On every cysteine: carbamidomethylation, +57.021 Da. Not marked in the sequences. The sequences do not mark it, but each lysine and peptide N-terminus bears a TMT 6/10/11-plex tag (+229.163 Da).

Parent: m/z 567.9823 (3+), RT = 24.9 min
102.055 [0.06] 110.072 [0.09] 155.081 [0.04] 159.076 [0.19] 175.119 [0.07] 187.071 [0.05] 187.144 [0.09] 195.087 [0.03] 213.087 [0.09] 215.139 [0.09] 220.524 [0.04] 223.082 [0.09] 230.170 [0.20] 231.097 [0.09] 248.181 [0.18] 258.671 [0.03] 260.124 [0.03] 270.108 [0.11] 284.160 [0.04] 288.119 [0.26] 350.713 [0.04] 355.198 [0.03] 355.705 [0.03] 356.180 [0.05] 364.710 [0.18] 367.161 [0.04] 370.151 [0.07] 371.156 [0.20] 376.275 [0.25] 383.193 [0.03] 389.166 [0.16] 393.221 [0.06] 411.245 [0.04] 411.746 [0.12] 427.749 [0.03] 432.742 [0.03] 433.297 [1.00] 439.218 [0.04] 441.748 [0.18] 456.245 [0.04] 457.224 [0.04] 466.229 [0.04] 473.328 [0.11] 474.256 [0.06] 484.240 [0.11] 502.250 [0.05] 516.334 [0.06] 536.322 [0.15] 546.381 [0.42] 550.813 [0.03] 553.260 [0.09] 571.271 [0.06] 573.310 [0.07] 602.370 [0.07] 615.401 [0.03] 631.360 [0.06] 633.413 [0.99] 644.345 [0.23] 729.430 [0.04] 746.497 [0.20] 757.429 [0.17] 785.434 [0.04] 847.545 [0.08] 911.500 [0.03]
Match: DVEALPGPNGM[Oxidation]K (confidence 85%)
Monoisotopic mass: 1700.9173 Da | Mass error: +4.6 ppm | Intensity explained: 14% | Cleavages seen: 5 of 11 | Source protein: Ribonuclease R (rnr, A0ABX6N9Z5) | Protein positions: 593-604 | Protein's organism: Oceanidesulfovibrio marinus | Precursor neutral mass: 1700.925 Da
Explained peaks: [(376.275, "y1+"), (573.310, "b3+"), (644.345, "b4+"), (757.429, "b5+"), (911.500, "b7+"), (516.334, "y3-CH4SO+"), (729.430, "a5+"), (102.055, "Imm-E"), (230.170, "whole tag")]

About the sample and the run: Source organism: Oceanidesulfovibrio marinus. Sample conditions: run type: fraction series; strain: CS1; material: cells. The peptides come from proteins digested with trypsin. Fragmentation was carried out by HCD, with Q Exactive Plus as the instrument.